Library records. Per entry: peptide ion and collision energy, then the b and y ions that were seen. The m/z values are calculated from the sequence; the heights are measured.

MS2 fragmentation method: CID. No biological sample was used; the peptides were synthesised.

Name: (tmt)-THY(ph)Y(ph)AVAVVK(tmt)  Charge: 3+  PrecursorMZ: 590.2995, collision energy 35
1) 562.724 = 1.00 (b6++)
2) 598.243 = 0.87 (b7++)
3) 475.344 = 0.67 (y2)
4) 513.190 = 0.48 (b5++)
5) 376.276 = 0.45 (y1)
6) 647.777 = 0.43 (b8++)
7) 574.413 = 0.37 (y3)
8) 645.450 = 0.31 (y4)
9) 697.311 = 0.21 (b9++)
10) 477.672 = 0.10 (b4++)
11) 1025.373 = 0.04 (b5)
12) 744.518 = 0.03 (y5)
13) 287.710 = 0.02 (y3++)
14) 468.277 = 0.02 (b2)
15) 1124.442 = 0.02 (b6)
16) 1195.479 = 0.02 (b7)
17) 331.218 = 0.01 (b1)
18) 815.555 = 0.01 (y6)

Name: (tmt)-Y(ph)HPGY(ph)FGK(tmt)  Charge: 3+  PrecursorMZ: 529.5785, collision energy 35
1) 489.238 = 1.00 (y6++)
2) 610.259 = 0.44 (b2)
3) 504.185 = 0.22 (b5++)
4) 433.297 = 0.16 (y2)
5) 580.366 = 0.15 (y3)
6) 382.670 = 0.11 (b4++)
7) 376.276 = 0.08 (y1)
8) 823.395 = 0.06 (y4)
9) 577.719 = 0.05 (b6++)
10) 473.200 = 0.03 (b1)
11) 606.230 = 0.03 (b7++)
12) 880.417 = 0.02 (y5)
13) 305.633 = 0.01 (b2++)
14) 354.159 = 0.01 (b3++)
15) 440.712 = 0.01 (y5++)
16) 707.312 = 0.01 (b3)

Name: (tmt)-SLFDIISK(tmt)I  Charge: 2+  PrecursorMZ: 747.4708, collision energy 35
1) 692.382 = 1.00 (b4)
2) 802.560 = 0.46 (y5)
3) 918.550 = 0.33 (b6)
4) 577.355 = 0.32 (b3)
5) 576.392 = 0.26 (y3)
6) 689.476 = 0.22 (y4)
7) 805.466 = 0.21 (b5)
8) 430.286 = 0.14 (b2)
9) 317.202 = 0.13 (b1)
10) 917.587 = 0.12 (y6)
11) 1064.655 = 0.09 (y7)
12) 489.360 = 0.08 (y2)
13) 1005.582 = 0.04 (b7)
14) 1177.739 = 0.03 (y8)

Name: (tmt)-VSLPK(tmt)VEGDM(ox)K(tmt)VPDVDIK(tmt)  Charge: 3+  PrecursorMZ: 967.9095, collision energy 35
1) 1207.184 = 1.00 (b16++)
2) 915.535 = 0.89 (y6)
3) 489.360 = 0.79 (y2)
4) 759.952 = 0.67 (y9++)
5) 1100.137 = 0.61 (b14++)
6) 703.455 = 0.59 (y4)
7) 994.097 = 0.56 (b12++)
8) 1383.825 = 0.56 (b9)
9) 692.416 = 0.37 (b9++)
10) 376.276 = 0.36 (y1)
11) 1211.776 = 0.25 (b7)
12) 1287.245 = 0.19 (y17++)
13) 1187.187 = 0.17 (y15++)
14) 845.976 = 0.15 (y11++)
15) 529.355 = 0.14 (b3)
16) 944.563 = 0.14 (b11++)
17) 910.497 = 0.12 (y12++)
18) 416.271 = 0.11 (b2)
19) 1014.603 = 0.09 (y7)
20) 604.387 = 0.08 (y3)
21) 606.392 = 0.08 (b7++)
22) 960.032 = 0.08 (y13++)
23) 1082.734 = 0.08 (b6)
24) 1263.726 = 0.08 (b17++)
25) 1371.861 = 0.08 (y8)
26) 983.665 = 0.07 (b5)
27) 1149.671 = 0.07 (b15++)
28) 1243.729 = 0.07 (y16++)
29) 329.239 = 0.06 (b1)
30) 1042.623 = 0.06 (b13++)
31) 1518.897 = 0.06 (y9)
32) 686.434 = 0.04 (y8++)
33) 765.934 = 0.04 (b10++)
34) 818.482 = 0.04 (y5)
35) 541.871 = 0.02 (b6++)
36) 817.465 = 0.02 (y10++)
37) 1268.798 = 0.02 (b8)
38) 1530.860 = 0.02 (b10)
39) 492.336 = 0.01 (b5++)
40) 507.805 = 0.01 (y7++)
41) 626.407 = 0.01 (b4)
42) 1138.661 = 0.01 (y14++)
43) 1690.945 = 0.01 (y11)

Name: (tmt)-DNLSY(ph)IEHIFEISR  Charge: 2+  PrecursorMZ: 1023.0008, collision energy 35
1) 901.489 = 1.00 (y7)
2) 1144.512 = 0.69 (b7)
3) 651.346 = 0.63 (y5)
4) 902.386 = 0.55 (b5)
5) 1473.677 = 0.42 (y11)
6) 1700.804 = 0.41 (y13)
7) 1394.656 = 0.35 (b9)
8) 345.197 = 0.34 (b1)
9) 572.324 = 0.34 (b3)
10) 764.430 = 0.33 (y6)
11) 1281.571 = 0.28 (b8)
12) 1143.616 = 0.27 (y9)
13) 641.289 = 0.25 (b8++)
14) 1030.532 = 0.25 (y8)
15) 459.240 = 0.24 (b2)
16) 1586.761 = 0.22 (y12)
17) 659.356 = 0.20 (b4)
18) 835.887 = 0.20 (b11++)
19) 1670.766 = 0.20 (b11)
20) 375.235 = 0.19 (y3)
21) 892.429 = 0.19 (b12++)
22) 1386.645 = 0.19 (y10)
23) 697.831 = 0.13 (b9++)
24) 850.906 = 0.13 (y13++)
25) 504.278 = 0.12 (y4)
26) 1783.851 = 0.12 (b12)
27) 1541.724 = 0.11 (b10)
28) 793.884 = 0.10 (y12++)
29) 771.366 = 0.09 (b10++)
30) 1870.883 = 0.08 (b13)
31) 1015.470 = 0.06 (b6)
32) 737.342 = 0.04 (y11++)
33) 515.769 = 0.02 (y8++)
34) 693.826 = 0.02 (y10++)

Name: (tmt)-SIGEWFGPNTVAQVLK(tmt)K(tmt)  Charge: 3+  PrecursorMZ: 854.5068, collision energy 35
1) 949.498 = 1.00 (b6)
2) 802.430 = 0.91 (b5)
3) 1006.520 = 0.81 (b7)
4) 1144.782 = 0.79 (y6)
5) 616.350 = 0.77 (b4)
6) 973.585 = 0.77 (y13++)
7) 733.534 = 0.68 (y2)
8) 1066.617 = 0.67 (y15++)
9) 1093.622 = 0.67 (b16++)
10) 807.011 = 0.65 (y11++)
11) 376.276 = 0.58 (y1)
12) 778.500 = 0.58 (y10++)
13) 846.618 = 0.58 (y3)
14) 945.686 = 0.49 (y4)
15) 1073.745 = 0.46 (y5)
16) 572.895 = 0.40 (y6++)
17) 880.545 = 0.39 (y12++)
18) 622.429 = 0.25 (y7++)
19) 473.347 = 0.23 (y4++)
20) 537.376 = 0.21 (y5++)
21) 1123.159 = 0.21 (y16++)
22) 430.286 = 0.19 (b2)
23) 1243.850 = 0.19 (y7)
24) 317.202 = 0.16 (b1)
25) 487.308 = 0.16 (b3)
26) 1217.615 = 0.16 (b9)
27) 423.812 = 0.14 (y3++)
28) 1417.731 = 0.14 (b11)
29) 1488.768 = 0.14 (b12)
30) 1318.663 = 0.12 (b10)
31) 1038.106 = 0.11 (y14++)
32) 1103.572 = 0.11 (b8)
33) 367.270 = 0.09 (y2++)
34) 1613.015 = 0.09 (y11)
35) 672.953 = 0.05 (y8++)
36) 729.974 = 0.05 (y9++)
37) 1344.898 = 0.05 (y8)
38) 1555.994 = 0.05 (y10)
39) 1616.827 = 0.05 (b13)
40) 1715.895 = 0.05 (b14)
41) 1828.979 = 0.05 (b15)
42) 1458.941 = 0.04 (y9)
43) 1760.083 = 0.02 (y12)